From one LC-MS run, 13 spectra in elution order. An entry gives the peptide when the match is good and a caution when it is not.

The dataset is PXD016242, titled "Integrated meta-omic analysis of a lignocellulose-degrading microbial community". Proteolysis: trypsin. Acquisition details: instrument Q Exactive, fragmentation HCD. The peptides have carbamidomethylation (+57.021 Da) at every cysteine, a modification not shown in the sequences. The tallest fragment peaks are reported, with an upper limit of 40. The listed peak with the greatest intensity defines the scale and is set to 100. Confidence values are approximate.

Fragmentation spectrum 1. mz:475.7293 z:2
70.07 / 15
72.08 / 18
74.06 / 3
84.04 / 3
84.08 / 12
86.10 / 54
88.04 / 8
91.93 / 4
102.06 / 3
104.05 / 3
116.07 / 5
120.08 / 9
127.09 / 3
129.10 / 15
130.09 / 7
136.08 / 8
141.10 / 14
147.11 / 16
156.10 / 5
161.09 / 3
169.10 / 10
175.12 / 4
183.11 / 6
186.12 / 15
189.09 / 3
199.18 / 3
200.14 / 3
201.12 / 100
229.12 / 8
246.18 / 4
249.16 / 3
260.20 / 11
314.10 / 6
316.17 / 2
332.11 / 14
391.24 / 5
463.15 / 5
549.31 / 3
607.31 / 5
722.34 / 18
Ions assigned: 147.11 y1 +K; 260.20 y2 +L; 391.24 y3 +M; 607.31 y5 +SE; 722.34 y6 +D; 229.12 b2 +DI; 129.10 y1-18; 130.09 y1-17; 88.04 a1; 201.12 a2; 314.10 int DSE-18; 332.11 int DSE; 463.15 int DSEM; 84.04 imm(E-18); 84.08 imm(K-17); 86.10 imm(L/I); 102.06 imm(E); 104.05 imm(M)
Peptide call: DIDSEMLK, probability 85% or none of these, probability 15%
Mods: none
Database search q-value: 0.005
From protein: NADH-ubiquinone oxidoreductase chain 49kDa (Cthe_3020, A3DJT7)
Organism: Acetivibrio thermocellus

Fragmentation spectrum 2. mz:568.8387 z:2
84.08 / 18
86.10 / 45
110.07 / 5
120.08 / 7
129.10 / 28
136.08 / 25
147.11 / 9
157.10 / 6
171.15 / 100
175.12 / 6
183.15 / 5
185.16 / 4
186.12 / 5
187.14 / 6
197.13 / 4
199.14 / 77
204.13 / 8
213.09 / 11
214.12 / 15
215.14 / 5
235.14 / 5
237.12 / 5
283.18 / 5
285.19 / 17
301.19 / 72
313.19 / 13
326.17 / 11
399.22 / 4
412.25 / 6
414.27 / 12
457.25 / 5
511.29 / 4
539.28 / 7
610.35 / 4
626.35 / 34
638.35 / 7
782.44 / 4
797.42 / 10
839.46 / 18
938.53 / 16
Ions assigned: none
Peptide call: no reliable match

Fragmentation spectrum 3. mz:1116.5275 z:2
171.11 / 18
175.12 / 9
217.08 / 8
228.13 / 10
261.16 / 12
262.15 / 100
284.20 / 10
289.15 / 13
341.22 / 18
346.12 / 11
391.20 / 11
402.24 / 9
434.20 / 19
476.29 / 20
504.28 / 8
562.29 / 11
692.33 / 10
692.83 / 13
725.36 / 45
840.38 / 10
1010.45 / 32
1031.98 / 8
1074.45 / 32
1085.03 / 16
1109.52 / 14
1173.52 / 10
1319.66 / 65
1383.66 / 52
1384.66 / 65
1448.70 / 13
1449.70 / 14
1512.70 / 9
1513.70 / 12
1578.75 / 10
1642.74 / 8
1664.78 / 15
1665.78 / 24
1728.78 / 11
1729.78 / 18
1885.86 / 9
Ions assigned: none
Peptide call: not identified

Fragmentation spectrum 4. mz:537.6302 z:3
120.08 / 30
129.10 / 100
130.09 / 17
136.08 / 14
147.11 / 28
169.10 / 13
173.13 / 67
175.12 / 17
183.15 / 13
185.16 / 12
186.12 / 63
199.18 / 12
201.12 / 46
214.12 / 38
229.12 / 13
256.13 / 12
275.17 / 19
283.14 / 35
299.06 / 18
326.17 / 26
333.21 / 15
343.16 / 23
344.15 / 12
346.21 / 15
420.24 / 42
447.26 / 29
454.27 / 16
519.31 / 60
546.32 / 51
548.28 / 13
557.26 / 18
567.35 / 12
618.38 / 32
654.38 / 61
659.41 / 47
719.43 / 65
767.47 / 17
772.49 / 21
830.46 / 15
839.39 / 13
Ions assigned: none
Peptide call: none found

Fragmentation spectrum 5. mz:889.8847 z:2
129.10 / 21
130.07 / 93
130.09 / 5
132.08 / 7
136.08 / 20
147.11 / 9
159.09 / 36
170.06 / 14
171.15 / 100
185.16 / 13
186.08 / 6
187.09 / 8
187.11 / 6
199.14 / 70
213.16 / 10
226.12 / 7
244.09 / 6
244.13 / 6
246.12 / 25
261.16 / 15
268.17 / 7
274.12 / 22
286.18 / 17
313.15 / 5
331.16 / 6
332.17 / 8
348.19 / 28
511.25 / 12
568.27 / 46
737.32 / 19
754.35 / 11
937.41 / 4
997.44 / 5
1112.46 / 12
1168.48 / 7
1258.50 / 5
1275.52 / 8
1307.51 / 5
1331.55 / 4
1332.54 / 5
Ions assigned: none
Peptide call: unassigned

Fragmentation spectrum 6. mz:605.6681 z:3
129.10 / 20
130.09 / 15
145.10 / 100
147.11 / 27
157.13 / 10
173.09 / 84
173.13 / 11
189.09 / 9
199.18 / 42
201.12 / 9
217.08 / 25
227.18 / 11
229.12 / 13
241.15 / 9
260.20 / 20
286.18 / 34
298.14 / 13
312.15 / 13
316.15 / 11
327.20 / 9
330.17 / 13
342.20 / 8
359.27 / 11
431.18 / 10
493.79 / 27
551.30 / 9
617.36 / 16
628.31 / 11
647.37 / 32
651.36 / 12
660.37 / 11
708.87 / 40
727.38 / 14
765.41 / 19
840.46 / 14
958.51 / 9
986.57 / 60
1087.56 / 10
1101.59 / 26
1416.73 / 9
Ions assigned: 147.11 y1 +K; 260.20 y2 +L; 958.51 y8; 129.10 y1-18; 130.09 y1-17; 217.08 a2; 316.15 a3
Peptide call: EDVISLVTENVAERLK, probability 40% or ERGYIAQLTHEEKIK, probability 15% or none of these, probability 45%

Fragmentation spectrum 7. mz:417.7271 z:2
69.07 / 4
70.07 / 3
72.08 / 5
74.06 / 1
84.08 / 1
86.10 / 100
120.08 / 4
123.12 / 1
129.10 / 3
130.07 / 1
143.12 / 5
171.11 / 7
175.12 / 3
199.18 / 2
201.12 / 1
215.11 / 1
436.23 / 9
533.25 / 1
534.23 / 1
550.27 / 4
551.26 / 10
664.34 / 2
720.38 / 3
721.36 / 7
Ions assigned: 175.12 y1 +R; 551.26 y5; 664.34 y6 +I; 721.36 y7 +G; 171.11 b2 +LG; 533.25 y5-18; 534.23 y5-17; 143.12 a2; 86.10 imm(L/I); 120.08 imm(F)
Peptide call: LGIGGDFR, probability 80% or none of these, probability 20%

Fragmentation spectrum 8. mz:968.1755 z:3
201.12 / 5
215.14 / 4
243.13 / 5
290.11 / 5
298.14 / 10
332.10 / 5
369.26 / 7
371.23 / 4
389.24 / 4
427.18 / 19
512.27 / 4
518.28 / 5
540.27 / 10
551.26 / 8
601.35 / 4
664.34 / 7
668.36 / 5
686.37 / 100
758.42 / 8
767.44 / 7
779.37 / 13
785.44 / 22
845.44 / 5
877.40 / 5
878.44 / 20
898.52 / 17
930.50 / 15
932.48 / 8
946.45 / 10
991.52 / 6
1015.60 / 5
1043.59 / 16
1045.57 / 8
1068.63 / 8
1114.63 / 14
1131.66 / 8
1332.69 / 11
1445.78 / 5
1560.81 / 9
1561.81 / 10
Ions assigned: none
Peptide call: no peptide assigned

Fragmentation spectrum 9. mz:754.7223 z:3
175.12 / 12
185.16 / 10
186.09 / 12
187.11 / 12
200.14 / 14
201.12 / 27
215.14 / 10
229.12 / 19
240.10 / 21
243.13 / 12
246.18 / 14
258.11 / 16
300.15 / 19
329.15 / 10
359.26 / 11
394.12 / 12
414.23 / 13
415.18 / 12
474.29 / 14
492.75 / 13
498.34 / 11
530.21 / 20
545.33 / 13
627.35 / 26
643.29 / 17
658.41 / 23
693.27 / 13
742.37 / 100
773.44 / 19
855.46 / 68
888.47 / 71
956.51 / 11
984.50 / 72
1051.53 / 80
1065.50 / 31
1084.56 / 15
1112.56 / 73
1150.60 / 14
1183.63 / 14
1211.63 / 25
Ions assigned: none
Peptide call: not identified

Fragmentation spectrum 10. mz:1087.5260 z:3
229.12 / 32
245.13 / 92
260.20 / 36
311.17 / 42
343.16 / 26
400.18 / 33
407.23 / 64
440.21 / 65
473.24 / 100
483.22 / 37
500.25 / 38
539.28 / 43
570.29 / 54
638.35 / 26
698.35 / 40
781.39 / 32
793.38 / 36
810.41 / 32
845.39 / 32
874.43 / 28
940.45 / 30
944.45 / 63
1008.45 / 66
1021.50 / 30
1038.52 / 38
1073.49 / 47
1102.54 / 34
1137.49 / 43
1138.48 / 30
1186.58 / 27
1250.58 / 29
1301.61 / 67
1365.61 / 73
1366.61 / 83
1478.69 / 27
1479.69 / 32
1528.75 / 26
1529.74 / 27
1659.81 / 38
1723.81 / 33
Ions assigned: none
Peptide call: unidentified

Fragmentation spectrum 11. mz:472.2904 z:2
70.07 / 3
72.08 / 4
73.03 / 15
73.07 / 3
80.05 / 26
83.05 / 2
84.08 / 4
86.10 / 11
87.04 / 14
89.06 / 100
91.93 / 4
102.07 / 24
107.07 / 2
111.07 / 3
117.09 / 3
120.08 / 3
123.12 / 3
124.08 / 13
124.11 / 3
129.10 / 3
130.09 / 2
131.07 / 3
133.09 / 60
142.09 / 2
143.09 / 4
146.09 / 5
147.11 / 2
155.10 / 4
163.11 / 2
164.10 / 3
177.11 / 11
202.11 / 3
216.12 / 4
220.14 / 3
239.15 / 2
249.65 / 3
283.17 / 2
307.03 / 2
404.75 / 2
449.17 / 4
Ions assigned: none
Peptide call: unidentified

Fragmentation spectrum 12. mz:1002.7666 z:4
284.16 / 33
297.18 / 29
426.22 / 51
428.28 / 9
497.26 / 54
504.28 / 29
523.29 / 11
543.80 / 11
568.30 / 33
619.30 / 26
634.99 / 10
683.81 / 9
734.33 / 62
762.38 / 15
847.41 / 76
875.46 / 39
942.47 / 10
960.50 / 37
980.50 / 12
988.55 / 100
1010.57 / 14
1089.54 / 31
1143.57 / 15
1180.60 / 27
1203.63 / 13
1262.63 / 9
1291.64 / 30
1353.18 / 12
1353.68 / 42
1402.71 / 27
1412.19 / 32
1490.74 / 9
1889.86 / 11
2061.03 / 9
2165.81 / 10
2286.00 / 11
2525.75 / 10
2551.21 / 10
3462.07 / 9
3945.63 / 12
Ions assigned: none
Peptide call: none found

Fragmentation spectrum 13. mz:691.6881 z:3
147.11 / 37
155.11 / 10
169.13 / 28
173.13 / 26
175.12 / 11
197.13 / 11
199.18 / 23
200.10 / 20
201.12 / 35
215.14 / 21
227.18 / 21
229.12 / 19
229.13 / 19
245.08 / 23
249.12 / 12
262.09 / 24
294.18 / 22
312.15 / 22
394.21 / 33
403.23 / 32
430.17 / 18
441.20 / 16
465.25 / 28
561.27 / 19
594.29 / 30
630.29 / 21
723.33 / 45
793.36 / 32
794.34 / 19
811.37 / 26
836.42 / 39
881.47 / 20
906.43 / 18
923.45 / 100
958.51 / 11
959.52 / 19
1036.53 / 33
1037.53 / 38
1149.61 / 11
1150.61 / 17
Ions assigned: none
Peptide call: unassigned